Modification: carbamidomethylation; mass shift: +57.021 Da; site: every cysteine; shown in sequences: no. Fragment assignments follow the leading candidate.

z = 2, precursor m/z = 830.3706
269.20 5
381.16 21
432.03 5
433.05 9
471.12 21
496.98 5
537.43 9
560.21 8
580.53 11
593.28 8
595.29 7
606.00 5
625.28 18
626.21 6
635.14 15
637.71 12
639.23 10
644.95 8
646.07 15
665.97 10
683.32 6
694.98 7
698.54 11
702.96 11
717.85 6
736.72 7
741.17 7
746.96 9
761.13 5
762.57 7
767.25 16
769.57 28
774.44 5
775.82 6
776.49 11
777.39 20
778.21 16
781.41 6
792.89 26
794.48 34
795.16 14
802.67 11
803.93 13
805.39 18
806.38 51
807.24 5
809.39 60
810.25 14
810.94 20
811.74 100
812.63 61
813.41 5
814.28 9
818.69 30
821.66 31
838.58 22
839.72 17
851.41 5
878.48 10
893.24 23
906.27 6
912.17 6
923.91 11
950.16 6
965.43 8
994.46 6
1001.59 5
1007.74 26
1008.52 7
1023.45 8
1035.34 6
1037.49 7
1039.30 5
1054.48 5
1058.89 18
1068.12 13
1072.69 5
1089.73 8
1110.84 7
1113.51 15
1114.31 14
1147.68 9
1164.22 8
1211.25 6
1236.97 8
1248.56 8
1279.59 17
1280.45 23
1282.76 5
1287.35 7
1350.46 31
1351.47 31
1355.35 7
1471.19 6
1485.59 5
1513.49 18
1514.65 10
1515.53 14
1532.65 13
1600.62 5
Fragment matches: 381.16 (y3 +AYK), 625.28 (y5 +ED), 851.41 (y7 +PE), 1039.30 (y9 +GM), 809.39 (b7), 906.27 (b8 +P), 1035.34 (b9 +E), 1279.59 (b11 +ED), 1350.46 (b12 +A), 1513.49 (b13 +Y), 965.43 (y8-NH3), 593.28 (a5), 781.41 (a7), 821.66 (parent-H2O^2+), 626.21 (y5 isotope), 810.25 (b7 isotope), 1351.47 (b12 isotope), 1514.65 (b13 isotope)
Best candidate: RYTEAGMPEEDAYK (good, 90%)
Molecular formula: C71H106N18O26S; Monoisotopic mass: 1658.7246 Da; Precursor mass error: +1.2 ppm; Explained intensity: 22%; Backbone bonds with an ion: 7 of 13; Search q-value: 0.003; Protein match: Ketol-acid reductoisomerase, chloroplastic (KP509_25G011700, A0A8T2RQ10); Residues: 339-352; Order taken from the database: R1-A5, G6-M7, E10-D11

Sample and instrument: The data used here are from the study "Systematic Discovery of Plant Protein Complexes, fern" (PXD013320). Sample: Ceratopteris richardii. Sample details: run type: fraction series; material: frond extract; extract: native extract, size exclusion chromatography. Proteolytic enzyme: trypsin. Instrument of acquisition: Orbitrap Fusion. Fragment m/z values are accurate only to about 0.5.